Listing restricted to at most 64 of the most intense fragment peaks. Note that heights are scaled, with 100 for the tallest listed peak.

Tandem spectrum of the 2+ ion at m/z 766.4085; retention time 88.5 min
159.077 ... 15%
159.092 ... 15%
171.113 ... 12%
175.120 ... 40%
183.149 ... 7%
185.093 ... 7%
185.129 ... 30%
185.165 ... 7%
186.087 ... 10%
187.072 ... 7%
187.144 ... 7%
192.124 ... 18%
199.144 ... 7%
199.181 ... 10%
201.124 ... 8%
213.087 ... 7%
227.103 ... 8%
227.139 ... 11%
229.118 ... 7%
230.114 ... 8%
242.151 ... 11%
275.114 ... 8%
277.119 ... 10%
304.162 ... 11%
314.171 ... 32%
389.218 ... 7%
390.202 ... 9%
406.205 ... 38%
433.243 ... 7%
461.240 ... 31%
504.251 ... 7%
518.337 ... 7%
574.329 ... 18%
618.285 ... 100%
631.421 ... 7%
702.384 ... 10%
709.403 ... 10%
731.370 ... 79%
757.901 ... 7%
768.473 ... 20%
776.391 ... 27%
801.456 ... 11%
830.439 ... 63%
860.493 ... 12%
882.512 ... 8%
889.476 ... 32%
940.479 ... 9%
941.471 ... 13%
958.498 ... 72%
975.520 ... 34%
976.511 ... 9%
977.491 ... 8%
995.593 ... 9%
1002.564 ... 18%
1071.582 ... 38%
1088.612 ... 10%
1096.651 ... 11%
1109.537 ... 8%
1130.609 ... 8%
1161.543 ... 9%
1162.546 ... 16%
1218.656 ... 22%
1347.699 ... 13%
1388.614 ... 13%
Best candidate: AIEFLQVLPDGSSR 0.99
PTMs: none
Molecular formula: C68H110N18O22
Calculated monoisotopic mass: 1530.8042 Da
Mass error: -1.1 ppm
Backbone bonds with an ion: 9 of 13
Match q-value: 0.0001
Protein match: FAD-binding domain-containing protein (CHLRE_02g095141v5, A0A2K3E1U9)
Organism: Chlamydomonas reinhardtii
Observed mass: 1530.802 Da
Ion assignments: 175.12: y(1) | 185.09: PD-CO internal | 185.13: b(2) | 213.09: PD internal | 242.15: LQ internal | 277.12: EF internal | 314.17: b(3) | 389.22: FLQ internal | 390.20: IEF internal | 406.21: y(4) | 433.24: a(4) | 461.24: b(4) | 574.33: b(5) | 618.29: y(6) | 702.38: b(6) | 731.37: y(7) | 757.90: precursor-NH3++ | 801.46: b(7) | 830.44: y(8) | 940.48: y(9)-H2O | 941.47: y(9)-NH3 | 958.50: y(9) | 1071.58: y(10) | 1218.66: y(11) | 1347.70: y(12)

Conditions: The sample derives from Chlamydomonas reinhardtii. The proteins underwent trypsin digestion. The mass spectrometer used for acquisition was Orbitrap Exploris 480.